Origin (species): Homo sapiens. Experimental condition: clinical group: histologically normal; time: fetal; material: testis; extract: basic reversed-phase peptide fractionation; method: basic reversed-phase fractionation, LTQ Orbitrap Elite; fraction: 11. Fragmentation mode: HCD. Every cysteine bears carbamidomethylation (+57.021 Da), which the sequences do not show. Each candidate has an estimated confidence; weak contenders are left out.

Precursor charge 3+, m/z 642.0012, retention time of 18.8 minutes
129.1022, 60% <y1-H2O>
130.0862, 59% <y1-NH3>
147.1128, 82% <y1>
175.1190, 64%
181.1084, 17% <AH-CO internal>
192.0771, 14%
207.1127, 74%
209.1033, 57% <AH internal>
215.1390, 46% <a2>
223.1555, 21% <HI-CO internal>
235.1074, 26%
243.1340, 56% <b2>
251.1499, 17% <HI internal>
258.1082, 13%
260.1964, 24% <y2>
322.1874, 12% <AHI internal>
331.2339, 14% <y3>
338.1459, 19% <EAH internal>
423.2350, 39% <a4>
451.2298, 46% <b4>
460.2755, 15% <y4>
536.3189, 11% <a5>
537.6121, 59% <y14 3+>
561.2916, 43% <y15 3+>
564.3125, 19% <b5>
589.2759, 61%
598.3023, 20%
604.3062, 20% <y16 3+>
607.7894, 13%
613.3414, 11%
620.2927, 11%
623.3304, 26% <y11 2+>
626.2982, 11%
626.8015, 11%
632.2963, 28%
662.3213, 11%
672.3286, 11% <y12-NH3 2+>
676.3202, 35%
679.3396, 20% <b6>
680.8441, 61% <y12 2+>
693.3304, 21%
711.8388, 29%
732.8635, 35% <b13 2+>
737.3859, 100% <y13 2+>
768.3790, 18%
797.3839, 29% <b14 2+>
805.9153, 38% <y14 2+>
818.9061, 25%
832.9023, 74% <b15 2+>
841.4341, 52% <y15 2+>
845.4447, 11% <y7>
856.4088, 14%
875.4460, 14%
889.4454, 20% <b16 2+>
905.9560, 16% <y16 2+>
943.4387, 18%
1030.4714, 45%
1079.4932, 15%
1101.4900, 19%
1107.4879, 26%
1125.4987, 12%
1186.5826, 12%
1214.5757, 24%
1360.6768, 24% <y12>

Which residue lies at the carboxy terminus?
Lysine, i.e. K.

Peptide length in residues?
The peptide is 17 residues long.

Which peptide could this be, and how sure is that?
LEAHIDSANKNRDEAIK [99%]